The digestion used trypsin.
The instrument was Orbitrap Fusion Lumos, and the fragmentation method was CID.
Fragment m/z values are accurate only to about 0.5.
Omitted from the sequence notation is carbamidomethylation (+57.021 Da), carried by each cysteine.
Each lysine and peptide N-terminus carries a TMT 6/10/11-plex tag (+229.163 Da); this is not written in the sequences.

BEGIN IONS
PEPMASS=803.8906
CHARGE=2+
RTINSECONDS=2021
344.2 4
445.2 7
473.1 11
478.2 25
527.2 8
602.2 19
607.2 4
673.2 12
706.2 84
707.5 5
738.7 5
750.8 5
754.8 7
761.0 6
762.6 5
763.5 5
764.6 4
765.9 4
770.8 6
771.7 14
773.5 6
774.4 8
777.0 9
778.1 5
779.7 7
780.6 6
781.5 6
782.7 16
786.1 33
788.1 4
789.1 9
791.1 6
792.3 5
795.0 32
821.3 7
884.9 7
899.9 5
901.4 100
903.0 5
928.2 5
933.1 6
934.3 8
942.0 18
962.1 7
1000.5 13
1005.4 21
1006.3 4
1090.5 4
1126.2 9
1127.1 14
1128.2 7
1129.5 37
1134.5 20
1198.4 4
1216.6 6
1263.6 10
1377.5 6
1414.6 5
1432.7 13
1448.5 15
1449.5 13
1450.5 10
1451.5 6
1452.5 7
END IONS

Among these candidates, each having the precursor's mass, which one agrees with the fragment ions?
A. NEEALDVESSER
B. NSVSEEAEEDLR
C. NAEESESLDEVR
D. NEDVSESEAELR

The answer is A, NEEALDVESSER. Number of matched b and y ions: 18 for A, 3 for B, 5 for C and 7 for D.

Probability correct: 99%
Annotated peaks: 344.2 b1, 445.2 a2, 473.1 b2, 478.2 y4, 602.2 b3, 607.2 y5, 673.2 b4, 706.2 y6, 795.0 parent-H2O++, 821.3 y7, 901.4 b6, 934.3 y8, 1000.5 b7, 1005.4 y9, 1006.3 y9 13C, 1129.5 b8, 1134.5 y10, 1198.4 b9-H2O, 1216.6 b9, 1263.6 y11, 1414.6 b11-H2O, 1432.7 b11